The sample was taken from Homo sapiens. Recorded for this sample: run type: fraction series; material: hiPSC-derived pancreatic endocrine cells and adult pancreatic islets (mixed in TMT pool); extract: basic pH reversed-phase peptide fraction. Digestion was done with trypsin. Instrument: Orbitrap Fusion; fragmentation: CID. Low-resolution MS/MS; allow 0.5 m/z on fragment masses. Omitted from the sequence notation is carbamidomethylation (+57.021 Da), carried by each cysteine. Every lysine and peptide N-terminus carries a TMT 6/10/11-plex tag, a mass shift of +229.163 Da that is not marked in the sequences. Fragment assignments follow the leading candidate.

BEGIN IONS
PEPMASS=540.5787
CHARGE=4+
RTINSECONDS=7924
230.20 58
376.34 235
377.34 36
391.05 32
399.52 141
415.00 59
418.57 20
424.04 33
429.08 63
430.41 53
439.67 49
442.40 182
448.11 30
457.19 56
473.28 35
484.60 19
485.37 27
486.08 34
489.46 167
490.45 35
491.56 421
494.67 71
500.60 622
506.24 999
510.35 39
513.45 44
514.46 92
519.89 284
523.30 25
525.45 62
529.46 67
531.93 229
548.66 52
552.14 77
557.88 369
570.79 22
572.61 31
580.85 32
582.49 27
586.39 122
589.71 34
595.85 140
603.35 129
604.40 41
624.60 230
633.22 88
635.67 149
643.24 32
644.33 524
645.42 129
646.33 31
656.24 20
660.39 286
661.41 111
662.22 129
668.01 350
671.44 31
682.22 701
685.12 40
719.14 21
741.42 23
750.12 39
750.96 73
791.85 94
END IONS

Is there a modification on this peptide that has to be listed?
No modifications to list.

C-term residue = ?
K, lysine.

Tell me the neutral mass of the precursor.
By the relation M = (m/z − 1.00728) × 4, M is 2158.286 Da.

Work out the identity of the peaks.
y1+: 376.34
y1+ M+1: 377.34
y5++: 399.52
b2+: 430.41
y2+: 489.46
y2+ M+1: 490.45
y9+++: 506.24
b10+++: 519.89
b3+: 529.46
b11+++: 557.88
y3-NH3+: 586.39
y3+: 603.35
y3+ M+1: 604.40
b7++: 624.60
y7++: 635.67
b4+: 644.33
b4+ M+1: 645.42
y4+: 660.39
y4+ M+1: 661.41
b8++: 682.22
y8++: 685.12

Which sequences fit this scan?
SIVDFVKDHGNIK - 90%

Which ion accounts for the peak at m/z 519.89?
Peak m/z 519.89 -> b10+++: the first 10 residues (SIVDFVKDHG), charge 3+.

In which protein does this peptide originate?
Carboxypeptidase A1 (CPA1, P15085), residues 288 to 300.